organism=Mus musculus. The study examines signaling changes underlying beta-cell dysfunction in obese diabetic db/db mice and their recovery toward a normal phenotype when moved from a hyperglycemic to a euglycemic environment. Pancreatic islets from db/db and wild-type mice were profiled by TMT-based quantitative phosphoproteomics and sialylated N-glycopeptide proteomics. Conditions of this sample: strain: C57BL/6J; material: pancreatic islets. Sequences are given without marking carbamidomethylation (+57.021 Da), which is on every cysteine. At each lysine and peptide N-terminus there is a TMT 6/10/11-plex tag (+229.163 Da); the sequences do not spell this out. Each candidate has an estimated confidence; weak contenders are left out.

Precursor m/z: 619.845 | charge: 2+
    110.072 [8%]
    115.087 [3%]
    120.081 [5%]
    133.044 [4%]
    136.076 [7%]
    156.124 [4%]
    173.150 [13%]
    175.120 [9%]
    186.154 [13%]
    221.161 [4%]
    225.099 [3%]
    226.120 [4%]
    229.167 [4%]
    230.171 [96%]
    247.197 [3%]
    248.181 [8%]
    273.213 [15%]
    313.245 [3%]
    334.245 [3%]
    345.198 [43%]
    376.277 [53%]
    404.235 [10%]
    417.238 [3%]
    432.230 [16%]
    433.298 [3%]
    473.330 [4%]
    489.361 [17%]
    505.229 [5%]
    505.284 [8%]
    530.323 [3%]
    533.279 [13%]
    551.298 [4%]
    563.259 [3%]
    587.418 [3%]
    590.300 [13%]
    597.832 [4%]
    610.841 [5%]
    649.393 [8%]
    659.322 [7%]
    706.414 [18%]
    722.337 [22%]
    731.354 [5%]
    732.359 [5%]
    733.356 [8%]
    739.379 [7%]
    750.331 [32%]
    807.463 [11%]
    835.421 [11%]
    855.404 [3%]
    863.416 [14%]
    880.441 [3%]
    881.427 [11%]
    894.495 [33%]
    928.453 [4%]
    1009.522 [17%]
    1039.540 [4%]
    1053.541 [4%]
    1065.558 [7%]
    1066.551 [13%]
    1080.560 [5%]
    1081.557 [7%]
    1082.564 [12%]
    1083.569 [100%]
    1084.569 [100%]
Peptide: N(deam)STGCLK, firm
Modifications: deamidation on N1 | Monoisotopic mass: 1237.6742 Da | Matched intensity: 48% | Protein match: Clusterin (Clu, Q06890) | Protein positions: 290-296 | Order not shown by the fragments: none
What each peak is: {"133.04": "immonium C(cam)", "230.17": "whole tag", "345.20": "b(1)", "376.28": "y(1)", "404.24": "y(5)^2", "432.23": "b(2)", "489.36": "y(2)", "505.28": "a(3)", "533.28": "b(3)", "590.30": "b(4)", "610.84": "precursor-H2O^2", "649.39": "y(3)", "706.41": "y(4)", "722.34": "a(5)", "750.33": "b(5)", "807.46": "y(5)", "835.42": "a(6)", "863.42": "b(6)", "894.50": "y(6)"}